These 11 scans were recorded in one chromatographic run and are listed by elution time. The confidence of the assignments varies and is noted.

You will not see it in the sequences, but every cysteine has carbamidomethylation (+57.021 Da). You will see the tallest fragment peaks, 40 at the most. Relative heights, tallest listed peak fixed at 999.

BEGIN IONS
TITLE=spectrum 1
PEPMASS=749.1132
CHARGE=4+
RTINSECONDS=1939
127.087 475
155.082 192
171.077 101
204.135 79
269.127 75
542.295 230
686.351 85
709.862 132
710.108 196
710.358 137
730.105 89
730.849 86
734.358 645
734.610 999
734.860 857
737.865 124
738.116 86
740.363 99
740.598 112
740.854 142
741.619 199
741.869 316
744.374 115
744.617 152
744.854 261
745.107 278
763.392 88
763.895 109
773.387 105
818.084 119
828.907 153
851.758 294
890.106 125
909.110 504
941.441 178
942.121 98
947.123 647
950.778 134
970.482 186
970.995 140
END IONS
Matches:
1. GPNGDTGRP[+15.9949]GEP[+15.9949]GLMGARGLP[+15.9949]GQSGSP[+15.9949]GPAGK	very low
Fragment ions:
734.860	y31(4+)
947.123	y30(3+)
909.110	y29(3+)
127.087	a2
851.758	y27(3+)
745.107	prec-17(4+) isotope
744.854	prec-17(4+)
542.295	y6
155.082	b2
970.482	y21(2+)
941.441	y11-17
828.907	y18(2+)
744.617	prec-18(4+)
890.106	y28(3+)
818.084	y26(3+)
763.895	y17(2+) isotope
773.387	y9
171.077	int(P[+15.9949]G)
763.392	y17(2+)
686.351	y8
204.135	y2
269.127	b3

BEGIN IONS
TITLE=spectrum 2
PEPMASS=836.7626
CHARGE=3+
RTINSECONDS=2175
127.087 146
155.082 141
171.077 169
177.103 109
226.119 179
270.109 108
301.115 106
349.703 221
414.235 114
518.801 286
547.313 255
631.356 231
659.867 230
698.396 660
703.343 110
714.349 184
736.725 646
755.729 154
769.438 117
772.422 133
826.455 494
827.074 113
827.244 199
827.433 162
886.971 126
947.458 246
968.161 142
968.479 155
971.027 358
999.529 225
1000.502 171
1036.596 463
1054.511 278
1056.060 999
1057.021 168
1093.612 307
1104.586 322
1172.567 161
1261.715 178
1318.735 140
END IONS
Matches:
1. GDAGPP[+15.9949]GPAGATGPAGPAGPIGAP[+15.9949]GPKGAR	very low
Fragment ions:
1056.060	y25(2+)
698.396	y7
826.455	y9
1036.596	y11
971.027	y23(2+)
1104.586	y26(2+)
1093.612	y12
518.801	y11(2+)
547.313	y12(2+)
631.356	y14(2+)
659.867	y15(2+)
999.529	y24(2+)
349.703	y7(2+)
226.119	int(AGP)
1261.715	y14
171.077	int(P[+15.9949]G)
755.729	y27(3+)
127.087	int(GP-28)
155.082	int(GP)
1318.735	y15
772.422	y18(2+)
886.971	y21(2+)
769.438	y8
301.115	b4

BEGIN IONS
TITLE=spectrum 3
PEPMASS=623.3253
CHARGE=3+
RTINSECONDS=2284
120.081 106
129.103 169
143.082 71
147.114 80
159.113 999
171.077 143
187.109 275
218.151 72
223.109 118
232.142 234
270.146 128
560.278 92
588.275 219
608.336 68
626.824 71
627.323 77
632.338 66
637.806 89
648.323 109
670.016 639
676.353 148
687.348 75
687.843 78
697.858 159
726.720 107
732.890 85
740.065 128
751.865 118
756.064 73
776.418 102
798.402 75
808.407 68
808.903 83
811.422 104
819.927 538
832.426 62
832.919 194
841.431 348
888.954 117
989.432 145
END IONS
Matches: none found

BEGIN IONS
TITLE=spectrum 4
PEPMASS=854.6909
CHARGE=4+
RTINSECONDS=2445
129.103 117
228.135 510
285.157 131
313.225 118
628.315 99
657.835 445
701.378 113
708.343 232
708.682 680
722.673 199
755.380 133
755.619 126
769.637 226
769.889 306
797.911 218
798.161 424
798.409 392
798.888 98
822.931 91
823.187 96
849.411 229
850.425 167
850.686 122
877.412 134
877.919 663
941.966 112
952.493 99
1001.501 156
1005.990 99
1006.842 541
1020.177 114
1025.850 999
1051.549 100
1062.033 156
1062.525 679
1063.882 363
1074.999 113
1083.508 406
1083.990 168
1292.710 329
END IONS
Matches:
1. AGVIGPAGNRGATGLP[+15.9949]GAKGPNGDTGRP[+15.9949]GEPGLMGAR	very low
Fragment ions:
1025.850	y33(3+)
708.682	y22(3+)
1062.525	y22(2+)
877.919	y18(2+)
1006.842	y32(3+)
228.135	b3
657.835	y13(2+)
798.161	y34(4+) isotope
798.409	y34(4+) 2nd isotope
1292.710	b15
849.411	y17(2+)
797.911	y34(4+)
850.425	prec-17(4+)
701.378	y7
941.966	y19(2+)
1051.549	b24(2+)
1005.990	y21(2+)
628.315	y19(3+)

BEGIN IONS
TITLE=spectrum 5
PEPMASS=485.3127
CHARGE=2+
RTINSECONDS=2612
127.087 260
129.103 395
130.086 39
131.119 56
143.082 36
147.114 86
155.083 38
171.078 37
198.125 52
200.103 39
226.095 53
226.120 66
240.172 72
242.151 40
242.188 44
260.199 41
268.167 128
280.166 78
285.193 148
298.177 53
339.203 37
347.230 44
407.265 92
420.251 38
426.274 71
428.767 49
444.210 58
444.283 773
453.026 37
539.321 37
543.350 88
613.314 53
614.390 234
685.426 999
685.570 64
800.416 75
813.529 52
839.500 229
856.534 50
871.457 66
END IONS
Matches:
1. IK[+43.0058]AAVPSIK	fairly high
PTMs: carbamylation on K2; Molecular formula: C44H80N12O12; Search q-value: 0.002
Fragment ions:
685.426	y7
444.283	y4
129.103	y1-18
614.390	y6
839.500	y8-17
285.193	b2
268.167	b2-17
543.350	y5
147.114	y1
280.166	int(PSI-18)
426.274	y4-18
298.177	int(PSI)
856.534	y8
428.767	y8(2+)
347.230	y3
242.188	y2-18
260.199	y2
242.151	int(AAV)
130.086	y1-17
420.251	y8-17(2+)
339.203	b3-17
143.082	int(AA)

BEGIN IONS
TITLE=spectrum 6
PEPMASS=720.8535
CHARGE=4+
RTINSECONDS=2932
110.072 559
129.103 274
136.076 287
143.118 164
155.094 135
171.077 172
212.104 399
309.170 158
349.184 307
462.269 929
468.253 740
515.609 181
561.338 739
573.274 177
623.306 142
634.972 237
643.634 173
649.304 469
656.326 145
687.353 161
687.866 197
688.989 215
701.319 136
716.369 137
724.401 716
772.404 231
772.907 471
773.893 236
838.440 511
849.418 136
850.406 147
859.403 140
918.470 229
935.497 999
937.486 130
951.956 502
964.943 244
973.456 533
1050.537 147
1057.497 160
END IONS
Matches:
1. HK[+43.0058]TDLNHENLKGGDDLDPNYVLSSR	very low
Fragment ions:
935.497	y8
462.269	y4
468.253	y8(2+)
561.338	y5
724.401	y6
110.072	imm(H)
973.456	b17(2+)
838.440	y7
649.304	b17(3+)
212.104	int(PN)
349.184	y3
136.076	imm(Y)
964.943	b17-17(2+)
918.470	y8-17
573.274	b15(3+)
687.353	b11(2+)
309.170	b2
850.406	b15-18(2+)
1050.537	y9
623.306	b10(2+)
859.403	b15(2+)

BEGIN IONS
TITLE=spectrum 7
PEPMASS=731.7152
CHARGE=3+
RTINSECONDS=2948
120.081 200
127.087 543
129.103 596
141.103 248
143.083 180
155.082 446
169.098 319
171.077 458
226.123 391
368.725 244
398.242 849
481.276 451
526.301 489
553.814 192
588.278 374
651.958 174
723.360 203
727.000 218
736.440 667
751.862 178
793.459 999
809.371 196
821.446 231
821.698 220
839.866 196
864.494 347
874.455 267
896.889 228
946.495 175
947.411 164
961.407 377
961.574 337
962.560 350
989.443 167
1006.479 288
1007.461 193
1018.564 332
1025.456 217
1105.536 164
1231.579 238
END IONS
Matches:
1. GDAGPPGPAGATGPAGPAGPIGAPGPK via the M+1 peak	fairly high
PTMs: none; Molecular formula: C96H150N28O31; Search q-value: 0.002
Fragment ions:
793.459	y9
398.242	y4
736.440	y8
129.103	y1-18
526.301	y6
481.276	y11(2+)
864.494	y10
1018.564	y12
368.725	y8(2+)
1231.579	b16
946.495	y23(2+)

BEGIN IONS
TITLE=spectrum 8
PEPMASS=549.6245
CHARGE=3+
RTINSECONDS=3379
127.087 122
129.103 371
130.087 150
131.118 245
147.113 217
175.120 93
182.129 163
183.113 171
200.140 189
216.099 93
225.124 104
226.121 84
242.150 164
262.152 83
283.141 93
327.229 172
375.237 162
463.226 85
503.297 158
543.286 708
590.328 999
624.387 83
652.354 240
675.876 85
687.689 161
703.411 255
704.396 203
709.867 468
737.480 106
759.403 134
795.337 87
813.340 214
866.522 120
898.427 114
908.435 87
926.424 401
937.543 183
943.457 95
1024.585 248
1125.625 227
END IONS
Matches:
1. QVDERDSLISQLSR via the M+1 peak	high
PTMs: none; Molecular formula: C67H116N22O26; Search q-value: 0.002
Fragment ions:
590.328	y5
543.286	prec-18(3+)
709.867	y12(2+)
926.424	b8-17
703.411	y6
652.354	y11(2+)
813.340	b7-17
200.140	a2
242.150	int(QL)
375.237	y3
503.297	y4
759.403	y13(2+)
943.457	b8
216.099	int(SQ)
175.120	y1
463.226	b8-18(2+)
262.152	y2

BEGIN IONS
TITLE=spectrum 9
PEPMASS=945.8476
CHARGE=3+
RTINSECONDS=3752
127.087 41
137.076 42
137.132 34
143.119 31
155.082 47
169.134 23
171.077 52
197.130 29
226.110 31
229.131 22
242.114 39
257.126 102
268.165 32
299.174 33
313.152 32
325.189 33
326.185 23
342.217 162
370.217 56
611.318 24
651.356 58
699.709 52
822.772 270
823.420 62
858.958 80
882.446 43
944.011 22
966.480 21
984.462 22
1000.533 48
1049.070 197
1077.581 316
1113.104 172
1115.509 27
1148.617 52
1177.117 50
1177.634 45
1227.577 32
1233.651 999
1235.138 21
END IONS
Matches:
1. GAAGLP[+15.9949]GAAGPP[+15.9949]GLP[+15.9949]GPRGILGAP[+15.9949]GPSGPAGAR	very low
Fragment ions:
1233.651	y28(2+)
1077.581	y24(2+)
1049.070	y23(2+)
1113.104	y25(2+)
257.126	b4
858.958	y19(2+)
171.077	int(P[+15.9949]G)
1148.617	y26(2+)
1000.533	y22(2+)
155.082	int(GP)
882.446	y10
127.087	int(GP-28)
242.114	int(P[+15.9949]GA)
313.152	int(P[+15.9949]GAA)
611.318	b8
229.131	y2-17
944.011	y21(2+)

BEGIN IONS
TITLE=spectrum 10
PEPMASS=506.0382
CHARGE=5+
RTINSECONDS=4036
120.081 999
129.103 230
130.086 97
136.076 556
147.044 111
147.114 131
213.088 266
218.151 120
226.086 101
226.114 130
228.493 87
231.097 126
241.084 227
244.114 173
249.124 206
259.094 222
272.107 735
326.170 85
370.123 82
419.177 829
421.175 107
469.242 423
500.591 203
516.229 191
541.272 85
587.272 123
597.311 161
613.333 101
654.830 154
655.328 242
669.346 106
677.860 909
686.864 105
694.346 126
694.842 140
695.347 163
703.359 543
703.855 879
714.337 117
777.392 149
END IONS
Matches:
1. [+26.0157]-MNFPAEEEFPDLTKHNNHMAK	fairly high
PTMs: an acetaldehyde adduct on the N-terminus; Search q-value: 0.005
Fragment ions:
120.081	imm(F)
703.855	y12(2+) isotope
419.177	b3
272.107	b2
703.359	y12(2+)
469.242	y12(3+)
213.088	int(PD)
655.328	y11(2+) isotope
129.103	y1-18
241.084	int(EE-18)
259.094	int(EE)
516.229	b4
244.114	a2
695.347	y12-17(2+) isotope
597.311	y10(2+)
654.830	y11(2+)
694.842	y12-17(2+)
147.114	y1
231.097	int(EE-28)
694.346	y12-18(2+)
587.272	b5
218.151	y2
714.337	y6
130.086	y1-17
326.170	int(PDL)

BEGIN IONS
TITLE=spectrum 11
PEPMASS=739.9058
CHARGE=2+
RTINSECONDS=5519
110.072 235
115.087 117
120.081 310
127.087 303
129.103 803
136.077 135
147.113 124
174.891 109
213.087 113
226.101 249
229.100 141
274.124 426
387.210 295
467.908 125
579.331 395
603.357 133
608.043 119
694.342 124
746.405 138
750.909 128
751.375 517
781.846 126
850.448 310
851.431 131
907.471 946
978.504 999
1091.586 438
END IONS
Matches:
1. AAMLLAGVGDALGYR via the M+1 peak	fairly high
PTMs: none; Molecular formula: C65H108N18O19S; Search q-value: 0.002
Fragment ions:
978.504	y10
907.471	y9
751.375	y7
1091.586	y11
274.124	b3
579.331	y5
850.448	y8
387.210	b4
136.077	imm(Y)
694.342	y6
115.087	a2

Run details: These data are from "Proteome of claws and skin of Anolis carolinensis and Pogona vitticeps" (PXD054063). Species listed for the study: Anolis carolinensis and Pogona vitticeps. The study tests whether genes linked to claws (hair keratin homologs and epidermal differentiation complex genes EDYM1 and EDCCs) are expressed as proteins in lizard claws. Claws or claw-bearing toes and skin of the green anole and bearded dragon were compared by shotgun proteomics. Proteolytic enzyme: trypsin. The fragmentation method was HCD, and the measurements were made on Orbitrap Exploris 480.